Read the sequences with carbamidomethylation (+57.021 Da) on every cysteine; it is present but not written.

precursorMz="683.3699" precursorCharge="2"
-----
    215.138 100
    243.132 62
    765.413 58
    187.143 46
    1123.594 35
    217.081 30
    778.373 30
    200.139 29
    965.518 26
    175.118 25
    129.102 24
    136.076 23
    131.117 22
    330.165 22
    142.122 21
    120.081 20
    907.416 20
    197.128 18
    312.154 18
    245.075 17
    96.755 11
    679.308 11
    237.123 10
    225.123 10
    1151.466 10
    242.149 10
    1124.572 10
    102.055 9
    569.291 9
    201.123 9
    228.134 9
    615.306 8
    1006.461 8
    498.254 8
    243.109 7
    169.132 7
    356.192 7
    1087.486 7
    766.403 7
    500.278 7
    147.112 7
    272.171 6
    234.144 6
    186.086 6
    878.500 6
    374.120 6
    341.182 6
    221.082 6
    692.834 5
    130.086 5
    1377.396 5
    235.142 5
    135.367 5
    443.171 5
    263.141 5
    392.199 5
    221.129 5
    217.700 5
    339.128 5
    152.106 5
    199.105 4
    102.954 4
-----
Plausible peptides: {"IESASLPVATYSK": "99%"}
Mods: none
Formula: C61H100N14O21
Matched intensity: 53%
Cleavages seen: 9 of 12
From protein: Uncharacterized protein (TRIADDRAFT_28674, B3S4A4)
Position in protein: 92-104
Observed mass: 1364.725 Da
Assigned peaks: {"102.055": "immonium E", "129.102": "y1-H2O", "130.086": "y1-NH3", "136.076": "immonium Y", "147.112": "y1", "169.132": "PV-CO internal", "197.128": "PV internal", "201.123": "SL internal", "215.138": "a2", "217.081": "ES internal", "225.123": "b2-H2O", "234.144": "y2", "243.132": "b2", "312.154": "b3-H2O", "330.165": "b3", "498.254": "y4", "569.291": "y5", "765.413": "y7", "878.500": "y8", "965.518": "y9", "1123.594": "y11"}

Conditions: The biological source of the sample is Trichoplax sp. H2. Sample conditions: material: whole animals. Digestion protease: trypsin. Data were collected with HCD fragmentation on Q Exactive.